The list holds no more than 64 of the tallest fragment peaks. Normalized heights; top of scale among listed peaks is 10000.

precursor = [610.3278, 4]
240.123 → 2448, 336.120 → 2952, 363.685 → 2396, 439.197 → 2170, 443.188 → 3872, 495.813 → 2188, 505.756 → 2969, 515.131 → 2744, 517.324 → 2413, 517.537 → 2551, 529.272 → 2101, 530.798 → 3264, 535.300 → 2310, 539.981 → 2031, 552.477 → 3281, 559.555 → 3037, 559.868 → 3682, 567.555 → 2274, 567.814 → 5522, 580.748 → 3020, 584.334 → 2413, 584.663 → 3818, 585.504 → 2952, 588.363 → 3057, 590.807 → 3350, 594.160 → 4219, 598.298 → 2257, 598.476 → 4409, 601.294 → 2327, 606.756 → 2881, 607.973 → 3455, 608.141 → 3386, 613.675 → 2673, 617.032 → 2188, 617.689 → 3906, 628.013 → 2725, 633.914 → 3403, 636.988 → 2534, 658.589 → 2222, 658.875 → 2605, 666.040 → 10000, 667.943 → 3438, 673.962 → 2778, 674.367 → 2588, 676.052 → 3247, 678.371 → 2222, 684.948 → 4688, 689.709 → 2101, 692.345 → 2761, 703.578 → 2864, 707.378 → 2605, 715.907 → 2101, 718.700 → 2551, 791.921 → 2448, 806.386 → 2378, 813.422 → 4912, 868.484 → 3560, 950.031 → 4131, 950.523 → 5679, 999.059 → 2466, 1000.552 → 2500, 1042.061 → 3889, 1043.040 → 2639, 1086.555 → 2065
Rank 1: GNPSSPPVVDTAHGKVLGKHVNVE (toss-up, 60%)
Precursor neutral mass: 2437.282 Da
Fragment matches:
443.188: b5+
535.300: y15+++
658.875: y12++
666.040: y19+++
707.378: y6-H2O+
950.031: y18++
1042.061: y20++

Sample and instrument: This one is from Mus musculus. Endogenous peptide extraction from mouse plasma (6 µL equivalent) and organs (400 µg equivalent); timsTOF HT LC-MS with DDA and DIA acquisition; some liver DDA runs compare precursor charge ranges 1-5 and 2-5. Conditions of this sample: material: liver; extract: endogenous peptide extract. Peptides analyzed as is, no protease digest. The instrument used was timsTOF HT.